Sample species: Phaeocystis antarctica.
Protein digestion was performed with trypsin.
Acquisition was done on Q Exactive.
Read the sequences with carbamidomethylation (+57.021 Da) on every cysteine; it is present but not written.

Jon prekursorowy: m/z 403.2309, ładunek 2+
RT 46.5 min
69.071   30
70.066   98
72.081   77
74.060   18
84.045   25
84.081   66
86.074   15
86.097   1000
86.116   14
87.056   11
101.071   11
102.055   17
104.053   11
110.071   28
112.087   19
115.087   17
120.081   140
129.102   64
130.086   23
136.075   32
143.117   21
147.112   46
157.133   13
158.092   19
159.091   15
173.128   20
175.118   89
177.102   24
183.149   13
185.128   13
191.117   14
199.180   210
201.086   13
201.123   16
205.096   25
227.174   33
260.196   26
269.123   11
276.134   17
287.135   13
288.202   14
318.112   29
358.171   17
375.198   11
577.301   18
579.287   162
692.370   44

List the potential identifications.
ILGFAER (95%)

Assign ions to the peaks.
84.045 E-H2O immonium, 86.097 L/I immonium, 102.055 E immonium, 112.087 R-NH3 immonium, 120.081 F immonium, 158.092 y1-NH3, 175.118 y1, 177.102 internal GF-CO, 199.180 a2, 201.086 internal AE, 205.096 internal GF, 227.174 b2, 276.134 internal GFA, 287.135 y2-NH3, 358.171 y3-NH3, 375.198 y3, 579.287 y5, 692.370 y6

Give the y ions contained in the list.
y1, y3, y5 and y6.

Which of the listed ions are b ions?
b2.

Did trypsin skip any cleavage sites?
None.

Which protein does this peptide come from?
T-complex protein 1 subunit zeta (PANT1444_LOCUS1413, A0A7S0DY82), residues 348 to 354.